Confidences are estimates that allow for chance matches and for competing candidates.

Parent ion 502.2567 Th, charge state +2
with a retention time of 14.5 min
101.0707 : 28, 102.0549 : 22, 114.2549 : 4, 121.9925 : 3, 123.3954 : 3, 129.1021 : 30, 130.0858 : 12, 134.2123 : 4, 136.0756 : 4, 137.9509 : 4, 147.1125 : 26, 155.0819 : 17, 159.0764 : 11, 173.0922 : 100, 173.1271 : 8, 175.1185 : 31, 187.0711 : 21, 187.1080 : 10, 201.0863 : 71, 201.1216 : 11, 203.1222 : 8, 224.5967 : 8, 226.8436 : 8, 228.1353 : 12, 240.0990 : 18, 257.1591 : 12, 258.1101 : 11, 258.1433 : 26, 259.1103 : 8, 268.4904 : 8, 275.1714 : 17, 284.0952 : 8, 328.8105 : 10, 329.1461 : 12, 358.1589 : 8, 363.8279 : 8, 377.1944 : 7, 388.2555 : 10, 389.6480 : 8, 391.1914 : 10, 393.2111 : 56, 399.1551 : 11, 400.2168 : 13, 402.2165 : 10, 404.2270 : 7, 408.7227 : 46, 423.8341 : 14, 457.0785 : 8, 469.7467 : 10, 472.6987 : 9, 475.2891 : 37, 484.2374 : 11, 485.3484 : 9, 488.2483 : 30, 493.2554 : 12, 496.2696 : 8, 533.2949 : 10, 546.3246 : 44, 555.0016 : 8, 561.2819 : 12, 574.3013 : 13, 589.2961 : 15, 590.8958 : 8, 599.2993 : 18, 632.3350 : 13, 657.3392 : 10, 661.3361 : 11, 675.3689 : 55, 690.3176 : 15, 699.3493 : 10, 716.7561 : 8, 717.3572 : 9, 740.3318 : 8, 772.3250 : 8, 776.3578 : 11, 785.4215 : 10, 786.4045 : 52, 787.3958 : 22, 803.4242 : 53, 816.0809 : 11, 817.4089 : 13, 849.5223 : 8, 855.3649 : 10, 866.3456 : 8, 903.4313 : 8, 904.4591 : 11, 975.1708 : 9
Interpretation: AEQEASLQK
Assignment confidence: confident
Chemical formula: C41H70N12O17 | Calculated mass: 1002.4982 Da | Mass error: +0.7 ppm | Share of listed intensity explained: 54% | Backbone bonds with an ion: 7 of 8 | Measured neutral mass: 1002.499 Da | Order not fixed by the main ion series: A1-E2
Annotated peaks: y1 = 147.1125; y2 = 275.1714; y3 = 388.2555; y4 = 475.2891; y5 = 546.3246; y6 = 675.3689; y7 = 803.4242; y7^2+ = 402.2165; b2 = 201.0863; b3 = 329.1461; y1-H2O = 129.1021; y1-NH3 = 130.0858; y2-H2O = 257.1591; y2-NH3 = 258.1433; y7-H2O = 785.4215; y7-NH3 = 786.4045; y7-H2O^2+ = 393.2111; a2 = 173.0922; p-H2O^2+ = 493.2554; int AS = 159.0764; int SL-CO = 173.1271; int SL = 201.1216; int EQ-H2O = 240.0990; int EQ = 258.1101; int ASLQ = 400.2168; imm Q = 101.0707; imm E = 102.0549

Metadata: The technique used to fragment the peptides was HCD. Material: synthetic peptides.